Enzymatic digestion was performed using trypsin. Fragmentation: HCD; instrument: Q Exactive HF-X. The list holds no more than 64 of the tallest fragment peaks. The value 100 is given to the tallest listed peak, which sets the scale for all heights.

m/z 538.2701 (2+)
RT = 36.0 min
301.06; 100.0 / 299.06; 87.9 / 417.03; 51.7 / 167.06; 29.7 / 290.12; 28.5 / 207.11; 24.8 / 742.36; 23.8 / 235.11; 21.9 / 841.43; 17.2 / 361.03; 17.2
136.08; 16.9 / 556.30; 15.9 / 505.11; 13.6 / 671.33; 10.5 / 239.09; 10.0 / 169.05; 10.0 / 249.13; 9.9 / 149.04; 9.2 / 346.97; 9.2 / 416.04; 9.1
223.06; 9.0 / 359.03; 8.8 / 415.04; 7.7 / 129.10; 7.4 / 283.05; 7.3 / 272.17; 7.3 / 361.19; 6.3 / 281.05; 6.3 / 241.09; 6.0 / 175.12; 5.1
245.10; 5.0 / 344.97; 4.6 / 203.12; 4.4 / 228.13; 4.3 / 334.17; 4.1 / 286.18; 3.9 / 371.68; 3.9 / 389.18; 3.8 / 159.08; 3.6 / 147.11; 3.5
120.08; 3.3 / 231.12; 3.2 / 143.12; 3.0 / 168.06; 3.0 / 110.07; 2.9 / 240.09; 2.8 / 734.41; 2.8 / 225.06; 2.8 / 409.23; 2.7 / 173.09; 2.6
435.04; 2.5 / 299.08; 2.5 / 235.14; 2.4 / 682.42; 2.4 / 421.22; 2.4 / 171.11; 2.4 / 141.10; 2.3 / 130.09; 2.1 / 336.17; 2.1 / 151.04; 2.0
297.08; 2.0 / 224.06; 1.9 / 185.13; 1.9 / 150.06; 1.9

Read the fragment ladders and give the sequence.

Converting the precursor at m/z 538.2701 (2+) to neutral mass gives 1074.526 Da.

Reading from the C-terminal end, the y series starts at water plus a proton (19.018):
y1 175.12: +156.10 = R
y2 272.17: +97.05 = P
y3 409.23: +137.06 = H
y4 556.30: +147.07 = F
y5 671.33: +115.03 = D
y6 742.36: +71.03 = A
y7 841.43: +99.07 = V
From the last y ion to the whole peptide (MH+): 234.10 = perhaps A + Y, or F + S, or H + P (order unknown)

Beginning at a proton (1.007), read the b ions from the N-terminus:
b2 235.11: +234.10 = perhaps A + Y, or F + S, or H + P (order unknown)
b3 334.17: +99.06 = V

Reading, N- to C-terminus: <gap 234.10>VADFHPR (unresolved stretches are given as masses).

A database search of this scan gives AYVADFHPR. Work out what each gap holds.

The gap of 234.10 is AY, calculated 234.100.
The peptide's calculated mass is 1074.525 Da.

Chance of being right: 0.99
Peak labels: 207.11 -> a2+; 742.36 -> y6+; 235.11 -> b2+; 841.43 -> y7+; 136.08 -> Y immonium; 556.30 -> y4+; 671.33 -> y5+; 272.17 -> y2+; 175.12 -> y1+; 334.17 -> b3+; 371.68 -> y6++; 120.08 -> F immonium; 110.07 -> H immonium; 409.23 -> y3+; 421.22 -> y7++; 336.17 -> y5++